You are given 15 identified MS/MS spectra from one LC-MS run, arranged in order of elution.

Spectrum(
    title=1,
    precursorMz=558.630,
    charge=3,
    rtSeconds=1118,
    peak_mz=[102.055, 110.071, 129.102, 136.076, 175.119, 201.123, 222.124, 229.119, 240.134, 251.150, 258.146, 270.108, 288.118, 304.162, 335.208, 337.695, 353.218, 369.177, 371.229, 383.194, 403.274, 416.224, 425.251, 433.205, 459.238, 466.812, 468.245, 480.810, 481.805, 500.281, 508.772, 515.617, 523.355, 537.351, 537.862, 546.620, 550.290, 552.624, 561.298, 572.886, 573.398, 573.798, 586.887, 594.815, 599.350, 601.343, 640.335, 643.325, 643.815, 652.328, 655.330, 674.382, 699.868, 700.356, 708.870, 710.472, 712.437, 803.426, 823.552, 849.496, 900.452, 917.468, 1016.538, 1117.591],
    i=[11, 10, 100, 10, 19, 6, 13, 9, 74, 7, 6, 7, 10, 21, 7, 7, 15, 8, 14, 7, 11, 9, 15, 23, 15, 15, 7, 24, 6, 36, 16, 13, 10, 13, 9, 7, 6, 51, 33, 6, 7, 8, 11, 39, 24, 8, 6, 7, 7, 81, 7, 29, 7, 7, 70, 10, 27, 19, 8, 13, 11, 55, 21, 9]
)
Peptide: EKIDATVNELKEER
Posterior probability: 0.99
Calculated monoisotopic mass: 1672.8632 Da
Cleavages seen: 13 of 13
Peaks accounted for: y1 +R 175.119, y2 +E 304.162, y3 +E 433.205, y4 +K 561.298, y5 +L 674.382, y5++ 337.695, y6 +E 803.426, y7 +N 917.468, y7++ 459.238, y8 +V 1016.538, y8++ 508.772, y9 +T 1117.591, y10++ +A 594.815, y11++ +D 652.328, y12++ +I 708.870, y13+++ +K 515.617, b2 +EK 258.146, b3 +I 371.229, y9-H2O++ 550.290, y11-H2O++ 643.325, y11-NH3++ 643.815, y12-H2O++ 699.868, y12-NH3++ 700.356, b2-H2O 240.134, b3-H2O 353.218, b4-H2O 468.245, b6-H2O 640.335, a1 102.055, precursor-H2O+++ 552.624, int TV 201.123, int ID 229.119, int DAT-H2O 270.108, int DAT 288.118
Probable second peptide in the scan: VRVVQKLHLVPVER (3+), giving y4 500.281, y5 599.350, b6 710.472, y6 712.437, b7 823.552, y7 849.496

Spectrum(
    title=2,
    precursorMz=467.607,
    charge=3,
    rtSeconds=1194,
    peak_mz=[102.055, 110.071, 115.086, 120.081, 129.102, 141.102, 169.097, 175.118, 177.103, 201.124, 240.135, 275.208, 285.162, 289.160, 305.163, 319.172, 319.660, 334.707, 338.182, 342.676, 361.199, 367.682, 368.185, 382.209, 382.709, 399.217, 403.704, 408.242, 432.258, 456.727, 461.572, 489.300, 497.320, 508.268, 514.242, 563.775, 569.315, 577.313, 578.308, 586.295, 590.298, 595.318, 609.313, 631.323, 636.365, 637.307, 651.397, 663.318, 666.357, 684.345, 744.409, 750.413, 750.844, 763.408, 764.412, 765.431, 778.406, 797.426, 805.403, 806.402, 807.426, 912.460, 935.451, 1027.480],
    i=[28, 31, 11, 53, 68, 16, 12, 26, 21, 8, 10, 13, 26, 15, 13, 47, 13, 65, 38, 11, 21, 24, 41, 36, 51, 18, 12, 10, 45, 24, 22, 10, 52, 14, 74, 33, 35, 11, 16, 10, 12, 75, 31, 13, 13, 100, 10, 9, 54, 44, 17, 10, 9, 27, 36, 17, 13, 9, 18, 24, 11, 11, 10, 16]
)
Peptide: IRINPGNFVDKK
Posterior probability: 0.90
Calculated monoisotopic mass: 1399.7936 Da
Cleavages seen: 6 of 11
Peaks accounted for: y2 +KK 275.208, y4 +VD 489.300, y5 +F 636.365, y6 +N 750.413, y7 +G 807.426, b4 497.320, b6 +PG 651.397, b7 +N 765.431, y1-H2O 129.102, F immonium 120.081
Probable second peptide in the scan: GFRFEPAEKYR (3+), giving y1 175.118, y2 338.182, b3 361.199, b4 508.268, y4 595.318, b5 637.307, y5 666.357, y6 763.408

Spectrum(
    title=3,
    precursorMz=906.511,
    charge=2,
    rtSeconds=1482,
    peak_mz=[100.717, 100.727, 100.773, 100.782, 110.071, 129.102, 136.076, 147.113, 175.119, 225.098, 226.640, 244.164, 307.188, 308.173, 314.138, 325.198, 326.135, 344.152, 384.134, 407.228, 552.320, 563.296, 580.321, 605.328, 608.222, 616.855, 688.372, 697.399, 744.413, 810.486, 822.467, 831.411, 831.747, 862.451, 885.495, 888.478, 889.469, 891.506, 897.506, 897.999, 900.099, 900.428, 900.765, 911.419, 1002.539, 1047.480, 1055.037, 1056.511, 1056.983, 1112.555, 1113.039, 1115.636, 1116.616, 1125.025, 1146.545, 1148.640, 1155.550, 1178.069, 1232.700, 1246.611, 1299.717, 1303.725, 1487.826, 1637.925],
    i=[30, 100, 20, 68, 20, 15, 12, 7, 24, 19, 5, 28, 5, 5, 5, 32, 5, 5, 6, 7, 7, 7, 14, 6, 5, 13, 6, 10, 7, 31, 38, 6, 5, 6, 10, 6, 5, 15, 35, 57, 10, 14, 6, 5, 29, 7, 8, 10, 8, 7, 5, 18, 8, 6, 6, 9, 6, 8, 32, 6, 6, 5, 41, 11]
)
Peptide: APRPSAPPVELPSPAVAR
Posterior probability: 0.90
Calculated monoisotopic mass: 1811.0054 Da
Cleavages seen: 8 of 17
Peaks accounted for: y1 +R 175.119, y7 697.399, y8 +L 810.486, y12 1232.700, y12++ 616.855, y13 +A 1303.725, y15 +PS 1487.826, y15++ 744.413, y16++ +R 822.467, b3 +APR 325.198, b6 +PSA 580.321, b10 1002.539, b11 +L 1115.636, b13 +PS 1299.717, b17 1637.925, b3-H2O 307.188, b3-NH3 308.173, b6-NH3 563.296, precursor-H2O++ 897.506, precursor-NH3++ 897.999

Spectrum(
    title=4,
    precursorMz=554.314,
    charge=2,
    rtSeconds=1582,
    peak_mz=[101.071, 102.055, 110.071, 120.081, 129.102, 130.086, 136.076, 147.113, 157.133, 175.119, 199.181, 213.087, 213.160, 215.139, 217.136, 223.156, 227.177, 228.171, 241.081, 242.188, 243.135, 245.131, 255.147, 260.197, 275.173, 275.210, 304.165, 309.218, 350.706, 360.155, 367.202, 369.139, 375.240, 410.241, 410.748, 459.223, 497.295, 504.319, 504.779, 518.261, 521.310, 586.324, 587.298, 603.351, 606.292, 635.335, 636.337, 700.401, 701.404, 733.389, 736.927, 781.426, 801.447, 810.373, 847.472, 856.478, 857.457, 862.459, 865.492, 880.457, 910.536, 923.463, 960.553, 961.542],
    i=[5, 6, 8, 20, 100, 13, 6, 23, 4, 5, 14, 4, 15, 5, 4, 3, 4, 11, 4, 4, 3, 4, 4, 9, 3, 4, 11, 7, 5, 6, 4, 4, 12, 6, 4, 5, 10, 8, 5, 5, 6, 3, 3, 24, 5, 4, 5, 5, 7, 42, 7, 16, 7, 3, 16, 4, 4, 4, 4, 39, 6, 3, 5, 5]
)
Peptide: VKFPDFVQK
Posterior probability: 0.99
Calculated monoisotopic mass: 1106.6124 Da
Cleavages seen: 7 of 8
Peaks accounted for: y1 +K 147.113, y2 +Q 275.173, y4 +FV 521.310, y5 +D 636.337, y6 +P 733.389, y6++ 367.202, y7 +F 880.457, y8++ +K 504.779, b2 +VK 228.171, b3 +F 375.240, y1-H2O 129.102, y1-NH3 130.086, int FPD 360.155, int PDFV 459.223, Q immonium 101.071, F immonium 120.081

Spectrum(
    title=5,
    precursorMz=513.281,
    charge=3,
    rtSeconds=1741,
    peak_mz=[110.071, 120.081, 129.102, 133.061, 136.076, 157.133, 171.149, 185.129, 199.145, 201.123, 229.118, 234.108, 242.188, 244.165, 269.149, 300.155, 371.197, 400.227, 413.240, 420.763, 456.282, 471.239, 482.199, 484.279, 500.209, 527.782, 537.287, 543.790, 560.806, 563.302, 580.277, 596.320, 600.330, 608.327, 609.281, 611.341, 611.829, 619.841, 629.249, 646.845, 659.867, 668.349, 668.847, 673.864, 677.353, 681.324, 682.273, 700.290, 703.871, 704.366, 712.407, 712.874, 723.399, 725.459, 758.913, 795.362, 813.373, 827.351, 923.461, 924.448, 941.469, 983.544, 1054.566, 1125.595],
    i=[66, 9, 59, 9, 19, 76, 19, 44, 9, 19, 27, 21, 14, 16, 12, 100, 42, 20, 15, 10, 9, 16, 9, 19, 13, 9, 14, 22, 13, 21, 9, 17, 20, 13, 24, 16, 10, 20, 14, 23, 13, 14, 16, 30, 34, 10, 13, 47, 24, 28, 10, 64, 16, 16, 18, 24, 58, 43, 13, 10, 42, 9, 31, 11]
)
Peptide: IADLALKLAEEHTN
Posterior probability: 0.99
Calculated monoisotopic mass: 1536.8148 Da
Cleavages seen: 12 of 13
Peaks accounted for: y1 +N 133.061, y2 +T 234.108, y4 +EH 500.209, y5 +E 629.249, y6 +A 700.290, y7 +L 813.373, y8 +K 941.469, y8++ 471.239, y9++ +L 527.782, y10 +A 1125.595, y10++ 563.302, y11++ +L 619.841, y12++ +D 677.353, y13++ +A 712.874, b2 +IA 185.129, b3 +D 300.155, b4 +L 413.240, b5 +A 484.279, b7 +LK 725.459, y4-H2O 482.199, y6-H2O 682.273, y7-H2O 795.362, y8-H2O 923.461, y8-NH3 924.448, y12-H2O++ 668.349, y12-NH3++ 668.847, y13-H2O++ 703.871, y13-NH3++ 704.366, a2 157.133, a5 456.282, int DL-CO 201.123, int DL 229.118, int LK 242.188, H immonium 110.071

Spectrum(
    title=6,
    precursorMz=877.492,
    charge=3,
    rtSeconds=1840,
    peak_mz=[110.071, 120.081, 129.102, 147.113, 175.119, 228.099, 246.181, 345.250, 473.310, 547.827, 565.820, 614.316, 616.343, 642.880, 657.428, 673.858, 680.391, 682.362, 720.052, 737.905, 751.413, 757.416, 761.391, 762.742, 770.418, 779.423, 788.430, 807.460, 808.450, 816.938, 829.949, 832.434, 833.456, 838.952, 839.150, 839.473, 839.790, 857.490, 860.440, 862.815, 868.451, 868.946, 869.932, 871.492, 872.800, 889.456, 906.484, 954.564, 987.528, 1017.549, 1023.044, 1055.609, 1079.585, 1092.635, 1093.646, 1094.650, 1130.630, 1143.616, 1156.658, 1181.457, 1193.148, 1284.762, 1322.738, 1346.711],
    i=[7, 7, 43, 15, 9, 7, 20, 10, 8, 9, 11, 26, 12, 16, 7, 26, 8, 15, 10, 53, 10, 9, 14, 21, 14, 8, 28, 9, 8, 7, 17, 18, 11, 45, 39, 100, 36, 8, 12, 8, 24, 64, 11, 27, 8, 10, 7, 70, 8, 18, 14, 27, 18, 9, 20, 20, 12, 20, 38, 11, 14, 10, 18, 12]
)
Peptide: DVRNYLAGKLTDKTTPAEALQVVK
Posterior probability: 0.99
Calculated monoisotopic mass: 2629.4439 Da
Cleavages seen: 17 of 23
Peaks accounted for: y1 +K 147.113, y2 +V 246.181, y3 +V 345.250, y4 +Q 473.310, y6 +AL 657.428, y9 +PAE 954.564, y10 +T 1055.609, y11 +T 1156.658, y12 +K 1284.762, y12++ 642.880, y15++ +LTD 807.460, y23+++ 839.150, b6 761.391, b7 +A 832.434, b8 +G 889.456, b9 +K 1017.549, b10 +L 1130.630, b10++ 565.820, b11++ +T 616.343, b12 +D 1346.711, b12++ 673.858, b13++ +K 737.905, b14++ +T 788.430, b15++ +T 838.952, b18++ +PAE 987.528, b19++ +A 1023.044, b20++ +L 1079.585, b21++ +Q 1143.616, b22++ +V 1193.148, y1-H2O 129.102, b14-H2O++ 779.423, b15-H2O++ 829.949

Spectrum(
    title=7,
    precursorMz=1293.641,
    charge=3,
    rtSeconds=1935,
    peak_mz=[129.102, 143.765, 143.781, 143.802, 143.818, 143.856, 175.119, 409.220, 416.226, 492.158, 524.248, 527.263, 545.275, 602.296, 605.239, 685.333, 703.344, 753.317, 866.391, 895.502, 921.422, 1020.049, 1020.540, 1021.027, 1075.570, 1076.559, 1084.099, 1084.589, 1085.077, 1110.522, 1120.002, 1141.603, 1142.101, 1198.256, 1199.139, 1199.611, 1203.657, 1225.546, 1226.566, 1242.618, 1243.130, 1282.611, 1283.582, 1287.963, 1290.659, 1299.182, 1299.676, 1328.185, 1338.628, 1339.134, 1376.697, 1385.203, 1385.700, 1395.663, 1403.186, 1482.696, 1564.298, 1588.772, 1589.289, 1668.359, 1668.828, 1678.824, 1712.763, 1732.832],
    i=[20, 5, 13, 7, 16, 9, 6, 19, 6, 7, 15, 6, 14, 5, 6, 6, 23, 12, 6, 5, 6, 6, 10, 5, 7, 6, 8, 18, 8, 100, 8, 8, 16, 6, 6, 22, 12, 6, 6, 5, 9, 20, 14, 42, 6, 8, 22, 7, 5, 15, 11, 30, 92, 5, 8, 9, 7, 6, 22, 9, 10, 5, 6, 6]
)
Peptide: MGVKEGTPFKKPIVEFSYKDDSLGDPFINDDYAR
Posterior probability: 0.99
Calculated monoisotopic mass: 3877.8873 Da
Cleavages seen: 19 of 33
Peaks accounted for: y1 +R 175.119, y3 +YA 409.220, y4 +D 524.248, y6 +ND 753.317, y7 +I 866.391, y9 +PF 1110.522, y10 +D 1225.546, y12 +LG 1395.663, y13 +S 1482.696, y15 +DD 1712.763, y23++ 1338.628, y27++ 1588.772, b4 416.226, b5 +E 545.275, b6 +G 602.296, b7 +T 703.344, b10 +PFK 1075.570, b11 +K 1203.657, b18++ 1020.049, b19++ +K 1084.099, b20++ +D 1141.603, b22++ +DS 1242.618, b23++ +L 1299.182, b25++ +GD 1385.203, b5-H2O 527.263, b7-H2O 685.333, b23-NH3++ 1290.659, b25-NH3++ 1376.697, precursor-NH3+++ 1287.963, b20++ 13C 1142.101, b22++ 13C 1243.130, b23++ 13C 1299.676, y23++ 13C 1339.134, b25++ 13C 1385.700

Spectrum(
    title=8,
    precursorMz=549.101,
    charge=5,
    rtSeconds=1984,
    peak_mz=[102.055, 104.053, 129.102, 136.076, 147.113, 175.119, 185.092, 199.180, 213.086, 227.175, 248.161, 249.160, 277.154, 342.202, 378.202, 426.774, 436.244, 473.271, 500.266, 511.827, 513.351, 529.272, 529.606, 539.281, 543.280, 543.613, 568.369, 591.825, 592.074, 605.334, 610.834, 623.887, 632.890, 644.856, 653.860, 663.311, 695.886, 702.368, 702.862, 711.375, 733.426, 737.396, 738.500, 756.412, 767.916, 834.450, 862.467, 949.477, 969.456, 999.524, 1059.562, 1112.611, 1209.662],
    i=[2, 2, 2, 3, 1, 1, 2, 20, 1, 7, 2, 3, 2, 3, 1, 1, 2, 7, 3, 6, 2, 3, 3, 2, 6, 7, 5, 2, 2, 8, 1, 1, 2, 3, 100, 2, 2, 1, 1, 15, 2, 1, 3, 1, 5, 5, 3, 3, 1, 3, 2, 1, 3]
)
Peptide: YITPDEAERLSAMELGLNPKPLKR
Posterior probability: 0.90
Calculated monoisotopic mass: 2740.4582 Da
Cleavages seen: 10 of 23
Peaks accounted for: y1 +R 175.119, y4 +PLK 513.351, y6 +PK 738.500, y7++ +N 426.774, y9++ +GL 511.827, y10++ +L 568.369, y11++ +E 632.890, y20+++ 756.412, b2 +YI 277.154, b3 +T 378.202, y11-H2O++ 623.887, a2 249.160, E immonium 102.055, M immonium 104.053, Y immonium 136.076
Probable second peptide in the scan: LLDPPLHEFLPQTK (3+), giving y1 147.113, b2 227.175, y2 248.161, b3 342.202, y4 473.271, y6 733.426, y7 862.467, y8 999.524, y9 1112.611, y10 1209.662

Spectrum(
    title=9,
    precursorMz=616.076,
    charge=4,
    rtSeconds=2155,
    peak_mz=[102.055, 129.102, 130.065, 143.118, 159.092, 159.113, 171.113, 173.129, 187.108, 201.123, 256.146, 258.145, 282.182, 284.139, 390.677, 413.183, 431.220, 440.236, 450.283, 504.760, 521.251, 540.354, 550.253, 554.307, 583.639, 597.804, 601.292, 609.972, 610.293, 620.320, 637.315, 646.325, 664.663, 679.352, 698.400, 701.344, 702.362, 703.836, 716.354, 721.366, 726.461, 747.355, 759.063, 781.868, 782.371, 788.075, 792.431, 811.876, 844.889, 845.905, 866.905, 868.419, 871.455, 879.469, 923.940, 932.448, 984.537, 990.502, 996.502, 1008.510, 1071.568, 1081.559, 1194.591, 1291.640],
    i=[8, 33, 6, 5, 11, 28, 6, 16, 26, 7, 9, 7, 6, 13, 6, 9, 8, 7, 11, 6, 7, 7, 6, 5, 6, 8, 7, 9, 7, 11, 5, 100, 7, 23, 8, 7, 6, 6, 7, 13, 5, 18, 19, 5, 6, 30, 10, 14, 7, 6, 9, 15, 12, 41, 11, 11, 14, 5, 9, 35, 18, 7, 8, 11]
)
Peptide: VSLGIKQLESDPWESINDRFK
Posterior probability: 0.99
Calculated monoisotopic mass: 2460.2649 Da
Cleavages seen: 17 of 20
Peaks accounted for: y3 +RFK 450.283, y5 +ND 679.352, y6 +I 792.431, y7 +S 879.469, y7++ 440.236, y8 +E 1008.510, y8++ 504.760, y9 +W 1194.591, y9++ 597.804, y10 +P 1291.640, y10++ 646.325, y10+++ 431.220, y11++ +D 703.836, y12++ +S 747.355, y13++ +E 811.876, y14++ +L 868.419, y15++ +Q 932.448, y16++ +K 996.502, y16+++ 664.663, y17+++ +I 702.362, y18++ +G 1081.559, y18+++ 721.366, y19+++ +L 759.063, y20+++ +S 788.075, b2 +VS 187.108, b7 726.461, y1-H2O 129.102, y8-H2O 990.502, y10-H2O++ 637.315, y15-NH3++ 923.940, b3-H2O 282.182, a2 159.113, int LG-CO 143.118, int LG 171.113, int SL-CO 173.129, int SL 201.123, int PW-CO 256.146, int SLG 258.145, int PW 284.139, int PWE 413.183, E immonium 102.055, W immonium 159.092

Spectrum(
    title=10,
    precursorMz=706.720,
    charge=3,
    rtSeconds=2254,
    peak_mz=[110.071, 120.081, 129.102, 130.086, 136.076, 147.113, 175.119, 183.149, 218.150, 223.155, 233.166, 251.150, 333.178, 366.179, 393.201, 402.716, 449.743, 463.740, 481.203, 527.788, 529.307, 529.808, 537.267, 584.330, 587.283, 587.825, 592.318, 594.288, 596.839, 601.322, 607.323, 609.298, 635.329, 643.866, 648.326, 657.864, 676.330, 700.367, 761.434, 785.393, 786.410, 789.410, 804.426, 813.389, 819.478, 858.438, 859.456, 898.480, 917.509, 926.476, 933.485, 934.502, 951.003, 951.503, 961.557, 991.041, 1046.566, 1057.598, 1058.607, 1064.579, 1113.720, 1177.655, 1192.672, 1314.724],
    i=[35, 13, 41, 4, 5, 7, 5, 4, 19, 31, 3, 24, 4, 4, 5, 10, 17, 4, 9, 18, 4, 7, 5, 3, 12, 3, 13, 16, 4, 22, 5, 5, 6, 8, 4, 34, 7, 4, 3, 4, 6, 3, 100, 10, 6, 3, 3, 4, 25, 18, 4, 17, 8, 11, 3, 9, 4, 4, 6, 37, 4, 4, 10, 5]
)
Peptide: HIDDKGFIKFLPLGGFDAK
Posterior probability: 0.99
Calculated monoisotopic mass: 2117.1310 Da
Cleavages seen: 15 of 18
Peaks accounted for: y1 +K 147.113, y2 +A 218.150, y3 +D 333.178, y5 +GF 537.267, y6 +G 594.288, y8 +PL 804.426, y8++ 402.716, y9 +L 917.509, y10 +F 1064.579, y11 +K 1192.672, y11++ 596.839, y15++ 819.478, y17++ +DD 934.502, y18++ +I 991.041, b2 +HI 251.150, b3 +D 366.179, b4 +D 481.203, b5 +K 609.298, b7 +GF 813.389, b8 +I 926.476, b8++ 463.740, b9++ +K 527.788, b10++ +F 601.322, b11 +L 1314.724, b11++ 657.864, b17++ 951.003, y1-H2O 129.102, y1-NH3 130.086, y8-H2O 786.410, y10-H2O 1046.566, b10-H2O++ 592.318, a2 223.155, a7 785.393, a8 898.480, int PLGGFD 587.283, H immonium 110.071, F immonium 120.081, b17++ 13C 951.503

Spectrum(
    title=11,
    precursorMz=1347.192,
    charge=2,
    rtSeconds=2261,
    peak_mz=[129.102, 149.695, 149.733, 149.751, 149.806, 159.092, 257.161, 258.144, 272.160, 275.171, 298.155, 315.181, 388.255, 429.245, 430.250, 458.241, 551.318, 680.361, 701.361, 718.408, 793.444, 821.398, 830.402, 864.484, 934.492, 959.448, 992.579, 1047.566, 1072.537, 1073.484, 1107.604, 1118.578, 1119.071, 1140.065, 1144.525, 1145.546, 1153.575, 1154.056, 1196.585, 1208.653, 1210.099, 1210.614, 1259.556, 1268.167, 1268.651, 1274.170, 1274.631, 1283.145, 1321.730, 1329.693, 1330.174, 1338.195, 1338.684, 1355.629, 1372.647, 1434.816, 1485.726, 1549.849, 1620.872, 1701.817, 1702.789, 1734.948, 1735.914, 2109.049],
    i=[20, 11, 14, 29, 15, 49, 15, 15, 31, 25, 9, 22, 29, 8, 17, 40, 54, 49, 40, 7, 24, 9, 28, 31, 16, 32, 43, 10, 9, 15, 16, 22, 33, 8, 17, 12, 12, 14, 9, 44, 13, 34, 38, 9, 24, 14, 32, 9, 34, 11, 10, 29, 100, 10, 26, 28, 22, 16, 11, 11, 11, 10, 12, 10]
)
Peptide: SALWKDEENADIITDKAIEYIQK
Posterior probability: 0.99
Calculated monoisotopic mass: 2692.3596 Da
Cleavages seen: 19 of 22
Peaks accounted for: y2 +QK 275.171, y3 +I 388.255, y4 +Y 551.318, y5 +E 680.361, y6 +I 793.444, y7 +A 864.484, y8 +K 992.579, y9 +D 1107.604, y10 +T 1208.653, y11 +I 1321.730, y12 +I 1434.816, y13 +D 1549.849, y14 +A 1620.872, y15 +N 1734.948, y19++ 1118.578, y21++ +LW 1268.167, b3 +SAL 272.160, b4 +W 458.241, b6 +KD 701.361, b7 +E 830.402, b8 +E 959.448, b9 +N 1073.484, b10 +A 1144.525, b11 +D 1259.556, b12 +I 1372.647, b13 +I 1485.726, b15 +TD 1701.817, b20++ 1153.575, b21++ +I 1210.099, y1-H2O 129.102, y2-H2O 257.161, y2-NH3 258.144, b12-NH3 1355.629, precursor-H2O++ 1338.195, precursor-NH3++ 1338.684, int WK 315.181, W immonium 159.092, y19++ 13C 1119.071

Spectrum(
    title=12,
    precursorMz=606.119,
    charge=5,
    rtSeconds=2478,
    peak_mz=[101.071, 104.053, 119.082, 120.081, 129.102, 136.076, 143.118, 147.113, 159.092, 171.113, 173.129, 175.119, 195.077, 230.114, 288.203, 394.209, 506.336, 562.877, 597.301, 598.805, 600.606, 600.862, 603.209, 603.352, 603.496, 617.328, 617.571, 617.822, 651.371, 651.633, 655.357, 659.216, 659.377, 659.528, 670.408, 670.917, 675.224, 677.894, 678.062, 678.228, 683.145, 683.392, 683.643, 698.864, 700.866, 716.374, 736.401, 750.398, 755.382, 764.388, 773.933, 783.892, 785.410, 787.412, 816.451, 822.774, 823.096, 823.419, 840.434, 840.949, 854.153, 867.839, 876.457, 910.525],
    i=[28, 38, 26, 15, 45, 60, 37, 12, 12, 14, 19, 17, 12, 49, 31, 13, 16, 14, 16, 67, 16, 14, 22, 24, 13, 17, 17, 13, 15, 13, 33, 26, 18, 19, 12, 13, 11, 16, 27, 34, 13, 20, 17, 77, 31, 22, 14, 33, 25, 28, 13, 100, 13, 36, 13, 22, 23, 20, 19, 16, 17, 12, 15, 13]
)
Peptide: AADKLGTQMKAVGEVMSIGQNFKEAFQK
Posterior probability: 0.90
Calculated monoisotopic mass: 3025.5365 Da
Cleavages seen: 7 of 27
Peaks accounted for: y1 +K 147.113, y10++ 598.805, y11++ +I 655.357, y12++ +S 698.864, y13++ +M 764.388, b8 785.410, b14++ 700.866, b15++ +V 750.398, y1-H2O 129.102, y13-H2O++ 755.382, a3 230.114, Q immonium 101.071, M immonium 104.053, F immonium 120.081

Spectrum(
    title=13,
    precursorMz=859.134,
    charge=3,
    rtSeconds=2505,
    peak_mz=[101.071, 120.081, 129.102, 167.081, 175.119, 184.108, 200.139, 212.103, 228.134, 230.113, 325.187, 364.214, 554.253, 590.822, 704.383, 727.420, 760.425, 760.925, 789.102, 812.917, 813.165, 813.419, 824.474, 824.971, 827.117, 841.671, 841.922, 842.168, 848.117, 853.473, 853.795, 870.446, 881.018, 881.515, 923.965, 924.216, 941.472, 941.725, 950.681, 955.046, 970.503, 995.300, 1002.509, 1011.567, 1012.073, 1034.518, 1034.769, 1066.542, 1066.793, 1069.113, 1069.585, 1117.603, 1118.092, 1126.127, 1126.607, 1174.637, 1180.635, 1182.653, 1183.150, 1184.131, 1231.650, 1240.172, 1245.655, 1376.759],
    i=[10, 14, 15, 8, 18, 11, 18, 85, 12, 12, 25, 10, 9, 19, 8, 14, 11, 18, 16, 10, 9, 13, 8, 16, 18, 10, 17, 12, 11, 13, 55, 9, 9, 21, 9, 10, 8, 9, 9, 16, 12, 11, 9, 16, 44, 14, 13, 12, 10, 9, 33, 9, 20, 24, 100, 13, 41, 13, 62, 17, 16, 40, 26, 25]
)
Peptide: PNINDNFLKLQAGYLFPEIGRR
Posterior probability: 0.90
Calculated monoisotopic mass: 2574.3707 Da
Cleavages seen: 8 of 21
Peaks accounted for: y1 +R 175.119, y6 727.420, y6++ 364.214, y13++ 760.425, y14++ +K 824.474, y15++ +L 881.018, y17++ +NF 1011.567, y20++ +IND 1182.653, b2 +PN 212.103, b3 +I 325.187, b5 +ND 554.253, y19-NH3++ 1117.603, a2 184.108, Q immonium 101.071, F immonium 120.081, y13++ 13C 760.925, y14++ 13C 824.971

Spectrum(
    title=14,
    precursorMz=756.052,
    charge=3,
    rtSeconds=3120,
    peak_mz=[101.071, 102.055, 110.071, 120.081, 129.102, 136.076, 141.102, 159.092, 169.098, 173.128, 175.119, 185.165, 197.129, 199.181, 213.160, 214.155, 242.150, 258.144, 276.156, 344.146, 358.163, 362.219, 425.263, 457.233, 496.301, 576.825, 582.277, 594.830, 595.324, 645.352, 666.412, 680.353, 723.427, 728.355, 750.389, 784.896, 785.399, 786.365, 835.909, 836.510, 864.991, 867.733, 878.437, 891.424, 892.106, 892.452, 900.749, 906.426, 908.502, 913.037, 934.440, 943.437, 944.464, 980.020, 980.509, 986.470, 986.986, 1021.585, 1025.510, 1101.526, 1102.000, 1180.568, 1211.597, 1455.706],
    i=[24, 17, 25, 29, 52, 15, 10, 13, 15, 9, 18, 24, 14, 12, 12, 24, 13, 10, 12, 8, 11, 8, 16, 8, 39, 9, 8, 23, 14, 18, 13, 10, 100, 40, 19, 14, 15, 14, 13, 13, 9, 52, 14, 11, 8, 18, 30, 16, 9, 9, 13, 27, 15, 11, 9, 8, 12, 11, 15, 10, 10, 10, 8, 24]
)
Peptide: QLLEDVLPFWFPRAYDEK
Posterior probability: 0.90
Calculated monoisotopic mass: 2265.1470 Da
Cleavages seen: 8 of 17
Peaks accounted for: y2 +EK 276.156, y7 878.437, y8 +F 1025.510, y9 +W 1211.597, y11 +PF 1455.706, y11++ 728.355, y12++ +L 784.896, b2 +QL 242.150, b8 908.502, y1-H2O 129.102, y2-H2O 258.144, b5-NH3 582.277, b6-H2O 680.353, a1 101.071, a2 214.155, precursor-NH3+++ 750.389, int EDV 344.146, int LED 358.163, int LEDV 457.233, E immonium 102.055, F immonium 120.081, Y immonium 136.076, W immonium 159.092, y12++ 13C 785.399

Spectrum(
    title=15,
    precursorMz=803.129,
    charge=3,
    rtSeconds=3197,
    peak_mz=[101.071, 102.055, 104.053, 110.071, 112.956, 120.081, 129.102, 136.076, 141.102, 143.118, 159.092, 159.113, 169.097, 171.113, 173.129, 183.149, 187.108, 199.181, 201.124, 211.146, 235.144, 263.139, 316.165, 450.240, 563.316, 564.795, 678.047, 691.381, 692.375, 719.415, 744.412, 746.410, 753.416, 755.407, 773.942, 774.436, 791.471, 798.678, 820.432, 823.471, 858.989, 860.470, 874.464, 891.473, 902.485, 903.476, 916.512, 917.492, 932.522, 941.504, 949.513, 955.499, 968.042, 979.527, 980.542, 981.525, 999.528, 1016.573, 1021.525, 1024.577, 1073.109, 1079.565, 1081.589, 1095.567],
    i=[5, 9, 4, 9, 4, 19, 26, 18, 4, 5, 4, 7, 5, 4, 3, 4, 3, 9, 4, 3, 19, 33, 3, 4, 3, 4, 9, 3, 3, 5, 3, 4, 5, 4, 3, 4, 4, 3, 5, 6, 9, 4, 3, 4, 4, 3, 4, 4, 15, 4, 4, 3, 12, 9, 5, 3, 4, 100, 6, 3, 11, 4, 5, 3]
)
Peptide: VYIPAFAVERTQQLLYLLNR
Posterior probability: 0.90
Calculated monoisotopic mass: 2406.3424 Da
Cleavages seen: 8 of 19
Peaks accounted for: y6 791.471, y12++ 773.942, y13++ +V 823.471, y14++ +A 858.989, y15++ +F 932.522, y16++ +A 968.042, y17++ +P 1016.573, y17+++ 678.047, y18++ +I 1073.109, b2 +VY 263.139, b6 691.381, b7-H2O 744.412, a2 235.144, int PA-CO 141.102, int AV-CO 143.118, int PA 169.097, int AV 171.113, int PAF 316.165, Q immonium 101.071, E immonium 102.055, F immonium 120.081, Y immonium 136.076

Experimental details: The specimen is from Akkermansia muciniphila ATCC BAA-835. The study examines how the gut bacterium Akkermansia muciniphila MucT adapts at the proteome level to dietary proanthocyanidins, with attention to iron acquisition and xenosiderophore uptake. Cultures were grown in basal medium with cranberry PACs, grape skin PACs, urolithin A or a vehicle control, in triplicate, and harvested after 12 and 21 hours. Enzyme: trypsin. MS instrument: Orbitrap Exploris 480 | fragmentation: HCD.